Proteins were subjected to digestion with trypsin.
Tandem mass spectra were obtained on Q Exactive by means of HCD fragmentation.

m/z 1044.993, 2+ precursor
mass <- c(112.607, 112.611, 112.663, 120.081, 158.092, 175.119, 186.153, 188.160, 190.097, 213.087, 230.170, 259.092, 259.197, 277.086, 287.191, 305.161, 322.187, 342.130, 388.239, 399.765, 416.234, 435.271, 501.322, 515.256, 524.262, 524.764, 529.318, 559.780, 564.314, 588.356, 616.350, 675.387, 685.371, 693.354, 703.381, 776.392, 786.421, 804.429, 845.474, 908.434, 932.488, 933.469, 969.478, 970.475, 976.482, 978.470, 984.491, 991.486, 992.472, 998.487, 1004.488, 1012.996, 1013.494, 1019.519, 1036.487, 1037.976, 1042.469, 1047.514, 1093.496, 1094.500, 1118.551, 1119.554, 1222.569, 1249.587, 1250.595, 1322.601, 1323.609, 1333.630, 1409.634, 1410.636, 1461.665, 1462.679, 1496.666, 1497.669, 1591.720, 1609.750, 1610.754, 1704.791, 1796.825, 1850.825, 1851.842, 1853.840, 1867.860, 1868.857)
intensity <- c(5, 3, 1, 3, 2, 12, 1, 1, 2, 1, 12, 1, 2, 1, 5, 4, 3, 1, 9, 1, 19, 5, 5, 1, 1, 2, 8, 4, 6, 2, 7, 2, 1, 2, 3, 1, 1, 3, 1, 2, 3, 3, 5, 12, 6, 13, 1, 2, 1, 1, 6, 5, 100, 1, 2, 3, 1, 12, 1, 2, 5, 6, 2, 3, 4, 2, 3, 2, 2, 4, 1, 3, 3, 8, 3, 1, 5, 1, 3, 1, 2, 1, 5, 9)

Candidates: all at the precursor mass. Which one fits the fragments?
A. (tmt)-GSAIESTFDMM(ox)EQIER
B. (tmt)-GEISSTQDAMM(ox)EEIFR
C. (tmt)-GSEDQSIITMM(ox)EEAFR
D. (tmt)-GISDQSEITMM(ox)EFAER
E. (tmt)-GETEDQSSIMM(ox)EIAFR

Option B. Matching the b and y ions to the spectrum gives 2 for A, 16 for B, 3 for C, 2 for D and 4 for E.

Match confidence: 0.90
Alternatives: (tmt)-GEISSTQDAM(ox)MEEIFR (confidence 0.10)
Fragment annotation, assuming the first: 120.08 -> F immonium, 158.09 -> y1-17, 175.12 -> y1, 230.17 -> intact tag, 259.20 -> a1, 287.19 -> b1, 305.16 -> y2-17, 322.19 -> y2, 388.24 -> a2, 416.23 -> b2, 435.27 -> y3, 501.32 -> a3, 529.32 -> b3, 564.31 -> y4, 588.36 -> a4, 616.35 -> b4, 675.39 -> a5, 685.37 -> b5-18, 693.35 -> y5, 703.38 -> b5, 776.39 -> y6-64, 786.42 -> b6-18, 804.43 -> b6, 932.49 -> b7, 978.47 -> y8-64, 1013.00 -> p-64^2+, 1019.52 -> a8, 1036.49 -> p-17^2+, 1042.47 -> y8, 1047.51 -> b8, 1093.50 -> y9-64, 1118.55 -> b9, 1119.55 -> b9 iso1, 1249.59 -> b10, 1322.60 -> y11-64, 1409.63 -> y12-64, 1461.67 -> b12-64, 1496.67 -> y13-64, 1609.75 -> y14-64